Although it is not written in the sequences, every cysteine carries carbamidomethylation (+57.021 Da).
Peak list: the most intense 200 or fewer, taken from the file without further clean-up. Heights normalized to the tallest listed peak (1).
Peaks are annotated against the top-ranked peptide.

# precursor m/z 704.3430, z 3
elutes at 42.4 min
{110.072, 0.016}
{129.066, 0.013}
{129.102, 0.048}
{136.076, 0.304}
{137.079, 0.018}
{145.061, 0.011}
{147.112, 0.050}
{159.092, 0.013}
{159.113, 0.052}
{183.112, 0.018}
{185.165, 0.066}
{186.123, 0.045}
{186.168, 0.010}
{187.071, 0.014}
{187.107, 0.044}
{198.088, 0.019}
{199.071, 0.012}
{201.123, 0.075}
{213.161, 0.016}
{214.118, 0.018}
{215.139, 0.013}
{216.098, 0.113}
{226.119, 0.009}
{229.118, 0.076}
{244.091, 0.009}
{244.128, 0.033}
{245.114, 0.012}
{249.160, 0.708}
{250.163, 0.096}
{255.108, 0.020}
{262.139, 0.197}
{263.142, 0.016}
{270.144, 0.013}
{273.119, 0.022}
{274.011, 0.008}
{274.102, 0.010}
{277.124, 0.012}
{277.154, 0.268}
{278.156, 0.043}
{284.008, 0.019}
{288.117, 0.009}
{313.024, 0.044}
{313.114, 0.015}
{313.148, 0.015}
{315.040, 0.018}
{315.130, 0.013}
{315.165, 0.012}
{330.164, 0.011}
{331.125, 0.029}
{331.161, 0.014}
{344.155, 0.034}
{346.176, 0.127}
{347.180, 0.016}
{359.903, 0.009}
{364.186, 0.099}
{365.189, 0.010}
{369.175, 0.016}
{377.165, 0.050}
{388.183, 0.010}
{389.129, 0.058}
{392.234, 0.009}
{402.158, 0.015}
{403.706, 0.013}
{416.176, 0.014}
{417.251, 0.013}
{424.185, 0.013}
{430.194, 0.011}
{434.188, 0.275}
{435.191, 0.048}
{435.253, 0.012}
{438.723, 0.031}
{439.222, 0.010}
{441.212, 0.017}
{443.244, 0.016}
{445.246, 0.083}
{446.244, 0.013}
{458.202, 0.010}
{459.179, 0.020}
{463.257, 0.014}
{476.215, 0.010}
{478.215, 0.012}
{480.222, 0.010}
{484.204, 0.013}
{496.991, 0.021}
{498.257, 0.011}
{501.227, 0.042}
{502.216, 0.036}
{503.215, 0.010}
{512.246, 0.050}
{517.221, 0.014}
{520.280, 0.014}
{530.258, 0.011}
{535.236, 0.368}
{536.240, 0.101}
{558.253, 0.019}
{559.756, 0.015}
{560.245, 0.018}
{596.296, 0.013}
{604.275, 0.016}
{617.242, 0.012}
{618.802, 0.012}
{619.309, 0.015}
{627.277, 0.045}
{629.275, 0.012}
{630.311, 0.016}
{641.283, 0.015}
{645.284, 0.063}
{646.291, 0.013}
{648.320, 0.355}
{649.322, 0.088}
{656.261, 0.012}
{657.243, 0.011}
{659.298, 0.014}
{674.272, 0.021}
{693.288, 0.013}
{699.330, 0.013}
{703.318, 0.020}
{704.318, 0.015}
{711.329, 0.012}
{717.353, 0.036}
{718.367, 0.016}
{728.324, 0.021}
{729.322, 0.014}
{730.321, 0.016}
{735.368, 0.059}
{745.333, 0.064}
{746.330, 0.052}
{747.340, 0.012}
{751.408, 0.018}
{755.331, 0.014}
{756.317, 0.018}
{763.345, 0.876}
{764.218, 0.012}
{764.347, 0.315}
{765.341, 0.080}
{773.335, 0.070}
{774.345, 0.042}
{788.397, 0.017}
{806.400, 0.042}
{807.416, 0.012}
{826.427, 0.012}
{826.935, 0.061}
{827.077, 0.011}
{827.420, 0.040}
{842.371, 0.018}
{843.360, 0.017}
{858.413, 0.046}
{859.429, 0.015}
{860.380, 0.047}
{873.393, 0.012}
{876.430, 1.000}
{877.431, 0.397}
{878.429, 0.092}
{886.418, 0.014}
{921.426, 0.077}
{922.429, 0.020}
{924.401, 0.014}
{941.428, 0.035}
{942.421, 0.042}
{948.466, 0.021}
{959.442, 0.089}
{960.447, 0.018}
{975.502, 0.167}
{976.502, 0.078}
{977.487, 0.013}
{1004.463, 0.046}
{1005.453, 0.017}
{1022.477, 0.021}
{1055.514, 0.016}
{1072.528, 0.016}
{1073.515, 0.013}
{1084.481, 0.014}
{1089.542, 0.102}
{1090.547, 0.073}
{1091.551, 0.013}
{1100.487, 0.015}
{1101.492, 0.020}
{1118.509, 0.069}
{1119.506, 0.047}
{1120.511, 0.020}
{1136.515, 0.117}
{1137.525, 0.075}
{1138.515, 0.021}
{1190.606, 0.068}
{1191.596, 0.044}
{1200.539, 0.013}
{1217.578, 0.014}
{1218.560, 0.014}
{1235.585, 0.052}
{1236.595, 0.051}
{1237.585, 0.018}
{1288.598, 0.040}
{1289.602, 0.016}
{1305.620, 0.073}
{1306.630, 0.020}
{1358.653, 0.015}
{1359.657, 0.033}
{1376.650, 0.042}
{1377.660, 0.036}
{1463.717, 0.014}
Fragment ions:
| m/z | ion |
|---|---|
| 876.430 | y8 |
| 763.345 | y7 |
| 249.160 | a2 |
| 877.431 | y8 isotope |
| 535.236 | y5 |
| 648.320 | y6 |
| 764.347 | y7 isotope |
| 136.076 | imm(Y) |
| 434.188 | y4 |
| 277.154 | b2 |
| 262.139 | y2 |
| 975.502 | y9 |
| 346.176 | b3-H2O |
| 1136.515 | b11 |
| 216.098 | int. SQ |
| 1089.542 | y10 |
| 536.240 | y5 isotope |
| 364.186 | b3 |
| 250.163 | a2 isotope |
| 878.429 | y8 2nd isotope |
| 649.322 | y6 isotope |
| 445.246 | b4-H2O |
| 976.502 | y9 isotope |
| 921.426 | b9 |
| 229.118 | int. ID |
| 201.123 | int. IS |
| 1137.525 | b11 isotope |
| 1090.547 | y10 isotope |
| 1305.620 | y12 |
| 1118.509 | b11-H2O |
| 185.165 | int. VI-CO |
| 745.333 | y7-H2O |
| 735.368 | b7 |
| 389.129 | int. TGDD |
| 746.330 | y7-H2O isotope |
| 159.113 | int. SV-CO |
| 1235.585 | b12 |
| 1236.595 | b12 isotope |
| 147.112 | y1 |
| 377.165 | y3 |
| 129.102 | y1-H2O |
| 435.191 | y4 isotope |
| 1119.506 | b11-H2O isotope |
| 1004.463 | b10-H2O |
| 858.413 | y8-H2O |
| 186.123 | int. NV-CO |
| 187.107 | int. SV |
| 278.156 | b2 isotope |
| 1376.650 | y13 |
| 806.400 | b8 |
| 1288.598 | y12-NH3 |
| 1377.660 | y13 isotope |
| 717.353 | b7-H2O |
| 344.155 | int. GSQA |
| 244.128 | y2-H2O |
| 438.723 | y8^2+ |
| 331.125 | int. DTN |
| 273.119 | int. GSQ |
| 1022.477 | b10 |
| 1120.511 | b11-H2O 2nd isotope |
| 255.108 | int. GSQ-H2O |
| 1306.630 | y12 isotope |
| 922.429 | b9 isotope |
| 198.088 | int. SQ-H2O |
| 214.118 | int. NV |
| 137.079 | imm(Y) isotope |
| 183.112 | int. IS-H2O |
| 1005.453 | b10-NH3 |
| 788.397 | b8-H2O |
| 630.311 | y6-H2O |
| 213.161 | int. VI |
| 263.142 | y2 isotope |
| 347.180 | b3-H2O isotope |
| 1289.602 | y12-NH3 isotope |
| 402.158 | int. SQAD |
| 313.114 | int. DTN-H2O |
| 1358.653 | y13-H2O |
| 331.161 | int. SVGS |
| 1217.578 | b12-H2O |
| 1218.560 | b12-NH3 |
| 520.280 | b5 |
| 416.176 | y4-H2O |
| 517.221 | y5-H2O |
| 463.257 | b4 |
| 187.071 | int. AD |
| 1091.551 | y10 2nd isotope |
| 215.139 | int. LT |
| 315.130 | int. QAD |
| 245.114 | y2-NH3 |
| 315.165 | int. TNV |
| 747.340 | y7-H2O 2nd isotope |
| 330.164 | int. DLT |
| 430.194 | int. DTNV |
| 145.061 | int. GS |
| 274.102 | int. TGD |
| 186.168 | int. VI-CO isotope |
| 439.222 | y8^2+ isotope |
| 365.189 | b3 isotope |
| 288.117 | int. ADT |
Putative peptide: YISVGSQADTNVIDLTGDDK
P(correct): 0.99
Other possibilities: none
Elemental formula: C89H143N23O36 | Theoretical neutral mass: 2110.0066 Da | Mass error: +0.3 ppm | From protein: Ubiquitin carboxyl-terminal hydrolase 25 (USP25, Q9UHP3) | Protein positions: 80-99 | Precursor neutral mass: 2110.007 Da | Stretches of unproven order: Y1-I2, S6-Q7

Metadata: The origin of the sample is Homo sapiens. Proteins were cut into peptides with trypsin. Fragmentation method: HCD.